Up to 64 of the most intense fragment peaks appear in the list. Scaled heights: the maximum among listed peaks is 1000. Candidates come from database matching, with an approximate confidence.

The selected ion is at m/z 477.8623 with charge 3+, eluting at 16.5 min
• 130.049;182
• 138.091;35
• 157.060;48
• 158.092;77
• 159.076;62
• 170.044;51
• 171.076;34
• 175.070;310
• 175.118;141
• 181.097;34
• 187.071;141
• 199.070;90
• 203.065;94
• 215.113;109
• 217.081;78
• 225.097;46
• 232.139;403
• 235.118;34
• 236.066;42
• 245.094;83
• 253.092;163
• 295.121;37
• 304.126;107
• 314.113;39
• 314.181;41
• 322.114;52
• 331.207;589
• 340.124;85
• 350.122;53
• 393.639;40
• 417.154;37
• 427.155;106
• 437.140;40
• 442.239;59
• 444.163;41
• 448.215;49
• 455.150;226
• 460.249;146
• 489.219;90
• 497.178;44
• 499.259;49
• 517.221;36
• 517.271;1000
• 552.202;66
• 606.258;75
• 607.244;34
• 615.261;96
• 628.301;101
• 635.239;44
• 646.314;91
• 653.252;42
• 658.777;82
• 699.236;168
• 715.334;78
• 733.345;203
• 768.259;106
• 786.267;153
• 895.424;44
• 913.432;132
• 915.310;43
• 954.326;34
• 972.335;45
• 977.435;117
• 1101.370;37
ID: DSDHPM[+15.9949]SEGEVGR - 0.98
Modified residues: oxidation on M6 | Precursor mass error: -5.7 ppm | Organism: Nitrososphaera viennensis
Assignments: y5 at 517.271 | y3 at 331.207 | y2 at 232.139 | a2 at 175.070 | b4 at 455.150 | y7 at 733.345 | b6 at 699.236 | DH internal at 253.092 | b7 at 786.267 | y4 at 460.249 | y1 at 175.118 | EG internal at 187.071 | y9-CH4SO at 913.432 | y9 at 977.435 | y2-NH3 at 215.113 | a4 at 427.155 | b7-H2O at 768.259 | y6-H2O at 628.301 | y11²⁺ at 615.261 | b2 at 203.065 | y6 at 646.314 | y9²⁺ at 489.219 | SE-H2O internal at 199.070 | SDH internal at 340.124 | PM[+15.9949] internal at 245.094 | y12²⁺ at 658.777 | SE internal at 217.081 | y7-H2O at 715.334 | y1-NH3 at 158.092 | y11-H2O²⁺ at 606.258 | b5 at 552.202 | EG-CO internal at 159.076 | y4-H2O at 442.239 | b6²⁺ at 350.122 | SDH-H2O internal at 322.114 | y5-H2O at 499.259 | DH-CO internal at 225.097 | b9 at 972.335 | b6-CH4SO at 635.239 | DHPM[+15.9949] internal at 497.178 | b8 at 915.310 | y3-NH3 at 314.181 | b7²⁺ at 393.639 | b4-H2O at 437.140 | b10 at 1101.370 | HP internal at 235.118 | b9-H2O at 954.326

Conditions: Sampled organism(s): Nitrososphaera viennensis EN76. Conditions of this sample: strain: EN76; material: membrane protein complex (ammonia monooxygenase band); treatment: DSSO cross-linking; medium: freshwater medium with ammonium chloride and pyruvate, continuous culture; extract: DDM membrane extract, BN-PAGE band 7. The proteins underwent trypsin digestion. Acquisition: HCD on Q Exactive HF.